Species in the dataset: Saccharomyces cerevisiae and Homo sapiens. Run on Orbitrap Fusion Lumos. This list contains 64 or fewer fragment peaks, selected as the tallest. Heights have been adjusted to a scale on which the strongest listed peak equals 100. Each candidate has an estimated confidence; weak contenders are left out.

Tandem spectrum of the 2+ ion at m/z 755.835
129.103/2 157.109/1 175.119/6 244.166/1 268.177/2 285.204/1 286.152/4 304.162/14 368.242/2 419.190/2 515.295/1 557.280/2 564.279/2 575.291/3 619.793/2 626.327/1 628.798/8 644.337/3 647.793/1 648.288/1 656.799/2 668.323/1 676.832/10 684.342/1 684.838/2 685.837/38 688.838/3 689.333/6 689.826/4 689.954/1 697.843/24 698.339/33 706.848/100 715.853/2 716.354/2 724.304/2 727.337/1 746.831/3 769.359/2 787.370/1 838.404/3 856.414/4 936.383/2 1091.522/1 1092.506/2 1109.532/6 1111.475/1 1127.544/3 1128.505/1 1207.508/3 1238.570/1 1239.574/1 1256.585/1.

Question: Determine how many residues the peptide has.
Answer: A total of 11 residues.

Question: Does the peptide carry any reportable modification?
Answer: Yes, report phosphorylation on T3.

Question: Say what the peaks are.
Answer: y1 +R (175.119); y2 +E (304.162); y3 +D (419.190); y4 +R (575.291); y6 +PD (787.370); b2 +KR (285.204); b5 +T[Phospho]EE (724.304); b7 +PD (936.383); b9 +RD (1207.508); y1-18 (157.109); y2-18 (286.152); y4-18 (557.280); y6-18 (769.359); b2-17 (268.177); b3-98 (368.242); b5-98 (626.327); b7-98 (838.404); b9-98 (1109.532); b10-98 (1238.570); b10-98^2 (619.793); p-98^2 (706.848); p-18^2 (746.831); b10-98 isotope (1239.574)

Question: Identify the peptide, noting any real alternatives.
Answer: KRT[Phospho]EEPDRDER [secure]

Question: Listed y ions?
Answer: y1, y2, y3, y4 and y6.

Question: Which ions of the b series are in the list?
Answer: b2, b5, b7 and b9.

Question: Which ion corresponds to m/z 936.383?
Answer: The peak at m/z 936.383 belongs to b7, i.e. the first 7 residues (KRTEEPD), charge 1+.

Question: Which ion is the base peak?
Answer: What appears at m/z 706.848 is p-98^2, namely the whole peptide after loss of phosphoric acid.